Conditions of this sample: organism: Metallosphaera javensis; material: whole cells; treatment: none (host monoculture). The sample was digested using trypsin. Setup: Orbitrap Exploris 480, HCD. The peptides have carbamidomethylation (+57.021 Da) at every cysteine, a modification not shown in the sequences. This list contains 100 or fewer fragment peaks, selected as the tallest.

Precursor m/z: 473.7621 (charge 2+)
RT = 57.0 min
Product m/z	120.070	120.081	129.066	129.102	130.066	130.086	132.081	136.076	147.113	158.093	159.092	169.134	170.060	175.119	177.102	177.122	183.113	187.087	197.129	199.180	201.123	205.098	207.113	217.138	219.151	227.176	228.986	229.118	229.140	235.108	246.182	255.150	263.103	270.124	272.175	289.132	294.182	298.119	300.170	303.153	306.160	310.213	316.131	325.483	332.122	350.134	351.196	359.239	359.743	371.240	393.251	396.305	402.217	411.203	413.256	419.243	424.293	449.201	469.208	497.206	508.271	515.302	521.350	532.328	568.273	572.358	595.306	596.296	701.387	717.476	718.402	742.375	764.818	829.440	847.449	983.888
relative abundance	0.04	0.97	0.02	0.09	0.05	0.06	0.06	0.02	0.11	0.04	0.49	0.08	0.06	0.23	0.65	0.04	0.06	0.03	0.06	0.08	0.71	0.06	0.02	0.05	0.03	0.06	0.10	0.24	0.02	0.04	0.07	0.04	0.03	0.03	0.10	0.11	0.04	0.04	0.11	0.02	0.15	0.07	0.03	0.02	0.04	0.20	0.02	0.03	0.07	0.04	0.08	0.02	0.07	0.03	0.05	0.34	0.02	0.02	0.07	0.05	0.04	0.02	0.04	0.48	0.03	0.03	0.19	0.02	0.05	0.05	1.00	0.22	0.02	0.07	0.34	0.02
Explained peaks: 175.119 [y1 +R], 306.160 [y2 +M], 419.243 [y3 +L], 532.328 [y4 +L], 718.402 [y5 +W], 847.449 [y6 +E], 229.118 [b2 +VE], 158.093 [y1-NH3], 289.132 [y2-NH3], 402.217 [y3-NH3], 515.302 [y4-NH3], 351.196 [y5-NH3 2+], 829.440 [y6-H2O], 201.123 [a2], 199.180 [LL-CO internal], 227.176 [LL internal], 272.175 [WL-CO internal], 298.119 [EW-H2O internal], 300.170 [WL internal], 316.131 [EW internal], 413.256 [WLL internal], 159.092 [immonium W]
Proposed peptide: VEWLLMR
How sure: secure, 99%
Matched intensity: 52%
Bonds covered: 6 of 6
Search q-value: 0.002